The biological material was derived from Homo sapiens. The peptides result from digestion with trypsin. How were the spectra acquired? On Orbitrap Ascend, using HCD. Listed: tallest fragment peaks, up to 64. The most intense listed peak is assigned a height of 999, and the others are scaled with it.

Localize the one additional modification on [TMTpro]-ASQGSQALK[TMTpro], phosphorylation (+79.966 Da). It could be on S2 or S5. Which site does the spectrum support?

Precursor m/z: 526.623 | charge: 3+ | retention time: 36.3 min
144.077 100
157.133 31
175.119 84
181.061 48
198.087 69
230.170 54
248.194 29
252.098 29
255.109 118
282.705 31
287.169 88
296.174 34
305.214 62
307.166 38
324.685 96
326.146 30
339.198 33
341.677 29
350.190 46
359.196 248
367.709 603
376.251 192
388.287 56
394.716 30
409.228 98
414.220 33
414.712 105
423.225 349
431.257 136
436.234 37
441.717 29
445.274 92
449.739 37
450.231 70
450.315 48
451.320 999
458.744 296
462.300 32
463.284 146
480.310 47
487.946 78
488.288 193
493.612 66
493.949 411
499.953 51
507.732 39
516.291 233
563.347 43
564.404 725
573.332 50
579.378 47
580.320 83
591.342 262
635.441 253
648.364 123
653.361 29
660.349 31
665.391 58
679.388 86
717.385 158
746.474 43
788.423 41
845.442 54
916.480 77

A modification at S5 accounts for b2 at 463.284, b3 at 591.342 and b4 at 648.364, whereas one at S2 does not. S5 is the site: [TMTpro]-ASQGS[Phospho]QALK[TMTpro].

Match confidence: confident
Annotation: [(451.320, "y1"), (564.404, "y2"), (282.705, "y2^2+"), (635.441, "y3"), (376.251, "b1"), (463.284, "b2"), (591.342, "b3"), (648.364, "b4"), (746.474, "y4-NH3"), (445.274, "b2-H2O"), (573.332, "b3-H2O"), (717.385, "b5-H3PO4"), (845.442, "b6-H3PO4"), (916.480, "b7-H3PO4"), (563.347, "a3"), (305.214, "tag ion")]